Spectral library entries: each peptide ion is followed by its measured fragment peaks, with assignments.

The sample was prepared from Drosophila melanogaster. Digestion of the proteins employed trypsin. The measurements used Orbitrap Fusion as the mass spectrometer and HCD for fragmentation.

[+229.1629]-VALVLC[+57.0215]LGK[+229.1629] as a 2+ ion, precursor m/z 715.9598
<peaks>
• 1360.768;9
• 1286.222;7
• 1276.793;14
• 1273.788;23
• 1272.790;19
• 1152.620;7
• 1118.216;6
• 1102.685;18 "y8+"
• 1066.993;6
• 1031.651;13 "y7+"
• 918.565;24 "y6+"
• 885.546;8 "b6+"
• 860.002;7
• 857.549;7 "a6+"
• 819.497;26 "y5+"
• 731.738;6
• 725.511;26 "b5+"
• 706.411;27 "y4+"
• 651.402;8
• 632.439;5
• 629.362;9
• 616.813;6
• 612.428;40 "b4+"
• 588.429;12
• 546.382;12 "y3+"
• 515.192;8
• 513.361;45 "b3+"
• 489.359;21
• 485.365;7 "a3+"
• 454.519;7
• 443.281;14
• 433.297;30 "y2+"
• 400.275;43 "b2+"
• 376.275;43 "y1+"
• 372.244;8
• 329.239;21 "b1+"
• 308.235;6
• 301.244;24 "a1+"
• 284.197;7 "int(ALV)"
• 275.081;7
• 251.010;6
• 230.170;100 "whole tag"
• 227.962;35
• 224.781;5
• 207.113;6
• 188.160;7
• 185.165;7
• 185.128;6 "int(AL)"
• 176.159;10
• 173.150;6
• 169.097;6
• 167.082;8
• 141.102;7
• 139.275;6
• 136.076;11
• 133.944;6
• 132.077;17
• 120.081;54
• 113.071;7
• 110.071;19
</peaks>
Probability: 0.99

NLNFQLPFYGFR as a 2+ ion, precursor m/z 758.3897
<peaks>
• 1288.646;21 "y10+"
• 1184.585;6
• 1174.605;25 "y9+"
• 1027.533;29 "y8+"
• 1015.549;9
• 1010.507;10 "y8-NH3+"
• 1009.522;4
• 899.476;31 "y7+"
• 786.392;100 "y6+"
• 769.365;16 "y6-NH3+"
• 672.315;4 "y5-NH3+"
• 628.425;4
• 584.286;5
• 576.391;5
• 542.272;11 "y4+"
• 525.246;15 "y4-NH3+"
• 489.245;4 "b4+"
• 473.328;8
• 465.214;8 "int(PFYG)"
• 451.714;5
• 408.191;12 "int(PFY)"
• 390.176;15 "int(NFQ)"
• 385.187;6 "y6-NH3++"
• 379.209;8 "y3+"
• 376.276;10
• 373.150;7
• 365.238;5
• 362.181;8 "y3-NH3+"
• 356.124;5
• 355.140;4
• 354.165;4
• 342.178;15 "b3+"
• 340.165;6
• 325.150;8 "b3-NH3+"
• 315.258;5
• 308.124;8
• 305.160;6 "y2-NH3+"
• 283.142;4
• 276.134;10 "int(FQ)"
• 262.118;13 "int(NF)"
• 245.128;20 "int(PF)"
• 241.082;10
• 234.123;25 "int(NF-CO)"
• 230.170;13
• 228.134;52 "b2+"
• 227.960;20
• 227.150;4
• 217.133;21 "int(PF-CO)"
• 214.154;5
• 211.144;5 "int(LP)"
• 211.108;19 "b2-NH3+"
• 210.123;7 "b2-H2O+"
• 200.139;74 "a2+"
• 183.113;20
• 175.119;33 "y1+"
• 165.102;6
• 158.092;7 "y1-NH3+"
• 155.117;17
• 141.102;11
• 138.091;4
• 136.076;17 "immonium Y"
• 120.081;40 "immonium F"
• 115.087;4
• 110.071;8
</peaks>
Probability: 0.99

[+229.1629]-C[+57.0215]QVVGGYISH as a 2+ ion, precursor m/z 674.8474
<peaks>
• 1194.687;8
• 1190.675;14
• 1106.587;11 "b8+"
• 1026.081;5
• 1006.554;8
• 993.501;45 "b7+"
• 965.505;41 "a7+"
• 872.484;7
• 830.438;67 "b6+"
• 802.445;8 "a6+"
• 773.417;18 "b5+"
• 759.402;13
• 731.407;6
• 716.394;23 "b4+"
• 666.391;6
• 662.978;5
• 647.588;4
• 631.345;6
• 617.326;47 "b3+"
• 590.408;7
• 589.331;18 "a3+"
• 571.042;4
• 518.259;34 "b2+"
• 503.285;5
• 492.119;4
• 490.265;9 "a2+"
• 477.324;7
• 423.604;4
• 390.201;17 "b1+"
• 376.275;9
• 351.292;4
• 348.098;4
• 345.126;4
• 343.254;5
• 341.667;4
• 315.259;13
• 297.119;5
• 259.633;7
• 248.181;5
• 243.108;44 "y2+"
• 230.170;51 "whole tag"
• 229.654;4
• 227.965;5
• 227.957;8
• 225.098;38 "y2-H2O+"
• 223.385;4
• 201.599;5
• 188.159;6
• 186.152;4
• 175.156;4
• 175.119;9
• 172.107;5
• 162.748;4
• 161.681;4
• 156.076;100 "y1+"
• 146.707;5
• 136.075;40 "immonium Y"
• 122.311;4
• 111.052;3
• 110.071;67 "immonium H"
</peaks>
Probability: 0.99

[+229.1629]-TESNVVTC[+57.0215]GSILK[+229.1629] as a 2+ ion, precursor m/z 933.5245
<peaks>
• 1711.918;18
• 1710.918;13
• 1707.912;26
• 1690.900;5
• 1636.872;7
• 1535.824;8 "y12+"
• 1490.772;11 "b12+"
• 1406.784;13 "y11+"
• 1377.683;13 "b11+"
• 1359.673;8 "b11-H2O+"
• 1349.689;5 "a11+"
• 1319.752;7 "y10+"
• 1264.602;26 "b10+"
• 1246.593;12 "b10-H2O+"
• 1236.606;13 "a10+"
• 1205.709;10 "y9+"
• 1177.568;11 "b9+"
• 1120.550;7 "b8+"
• 1106.642;38 "y8+"
• 1092.550;6 "a8+"
• 1007.574;52 "y7+"
• 960.519;22 "b7+"
• 942.508;6 "b7-H2O+"
• 924.517;13 "precursor-H2O++"
• 915.616;10
• 911.508;9
• 906.527;26 "y6+"
• 859.471;59 "b6+"
• 831.478;5 "a6+"
• 801.417;6
• 760.402;81 "b5+"
• 746.496;26 "y5+"
• 732.408;38 "a5+"
• 706.498;14
• 705.499;6
• 704.494;5
• 689.475;11 "y4+"
• 662.318;8
• 661.335;71 "b4+"
• 643.325;5 "b4-H2O+"
• 633.339;17 "a4+"
• 602.443;16 "y3+"
• 592.411;13
• 591.411;9
• 564.318;5
• 547.292;20 "b3+"
• 519.297;6 "a3+"
• 489.359;49 "y2+"
• 460.260;38 "b2+"
• 432.265;11 "a2+"
• 406.138;4 "int(TC[+57.0215]GS)"
• 376.275;77 "y1+"
• 331.217;22 "b1+"
• 303.223;10 "a1+"
• 287.191;4
• 262.085;4 "int(TC[+57.0215])"
• 230.169;100 "whole tag"
• 228.134;12
• 200.139;15
• 188.159;7
• 186.153;4
• 176.159;8
• 175.156;5
• 173.149;9
</peaks>
Probability: 0.99